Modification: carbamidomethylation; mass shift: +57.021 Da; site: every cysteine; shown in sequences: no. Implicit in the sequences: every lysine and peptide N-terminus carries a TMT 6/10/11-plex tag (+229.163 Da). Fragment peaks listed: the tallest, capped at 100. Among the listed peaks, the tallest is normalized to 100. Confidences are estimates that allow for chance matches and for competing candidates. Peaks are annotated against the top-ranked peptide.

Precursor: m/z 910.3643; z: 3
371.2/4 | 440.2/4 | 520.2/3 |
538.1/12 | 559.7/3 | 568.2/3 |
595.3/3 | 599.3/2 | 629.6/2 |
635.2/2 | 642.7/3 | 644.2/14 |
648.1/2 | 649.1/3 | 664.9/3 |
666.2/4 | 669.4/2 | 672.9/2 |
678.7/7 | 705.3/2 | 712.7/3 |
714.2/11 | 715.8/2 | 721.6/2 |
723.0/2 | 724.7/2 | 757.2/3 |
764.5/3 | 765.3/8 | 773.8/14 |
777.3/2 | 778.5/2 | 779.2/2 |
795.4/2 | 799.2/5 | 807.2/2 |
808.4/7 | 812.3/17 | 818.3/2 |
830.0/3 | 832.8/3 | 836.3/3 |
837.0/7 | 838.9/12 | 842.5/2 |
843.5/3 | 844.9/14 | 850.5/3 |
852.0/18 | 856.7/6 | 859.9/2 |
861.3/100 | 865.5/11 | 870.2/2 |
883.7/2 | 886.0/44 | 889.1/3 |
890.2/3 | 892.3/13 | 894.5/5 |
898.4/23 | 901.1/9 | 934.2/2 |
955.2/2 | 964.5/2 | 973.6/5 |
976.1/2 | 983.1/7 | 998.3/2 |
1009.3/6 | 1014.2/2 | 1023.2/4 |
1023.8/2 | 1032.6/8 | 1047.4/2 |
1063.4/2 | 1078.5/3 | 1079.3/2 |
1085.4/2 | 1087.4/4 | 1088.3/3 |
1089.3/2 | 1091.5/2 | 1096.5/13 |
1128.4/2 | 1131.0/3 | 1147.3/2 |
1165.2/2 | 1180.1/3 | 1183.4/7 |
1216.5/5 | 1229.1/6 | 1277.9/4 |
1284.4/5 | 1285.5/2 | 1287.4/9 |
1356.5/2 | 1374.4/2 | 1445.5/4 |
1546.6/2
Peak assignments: 371.2 y3, 538.1 y4, 666.2 y5, 765.3 y6, 894.5 y7, 1009.3 y8, 1183.4 y10, 1284.4 y11, 642.7 y11^2, 1216.5 b9, 1287.4 b10, 644.2 b10^2, 1374.4 b11, 1445.5 b12, 1546.6 b13, 773.8 b13^2, 861.3 b15^2, 1277.9 b22^2, 440.2 y4-H3PO4, 520.2 y4-H2O, 568.2 y5-H3PO4, 998.3 y9-H3PO4, 1085.4 y10-H3PO4, 672.9 y13-H3PO4^2, 830.0 y16-H3PO4^2, 714.2 b12-H2O^2, 724.7 b13-H3PO4^2, 852.0 b15-H2O^2, 1047.4 b19-H3PO4^2, 1131.0 b20-H3PO4^2, 812.3 y15-H2O^2 or b15-H3PO4^2, 1096.5 b19^2 or y9, 1285.5 y11 M+1
Possible sequences: {"MGS(+79.97)DGESDQASATSSDEVQS(+79.97)PVR": "medium", "MGSDGES(+79.97)DQASATSSDEVQS(+79.97)PVR": "very low"}
Protein: Cyclin-dependent kinase 16 (CDK16, Q00536)

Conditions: Sample source (organism): Homo sapiens. Recorded for this sample: strain: HEK293T; material: cells; extract: phosphopeptide enrichment (Fe-NTA); fraction: 1. Enzyme: trypsin. Instrument = Orbitrap Fusion Lumos; fragmentation = CID. Fragments were measured at unit resolution, so match them within 0.5 m/z.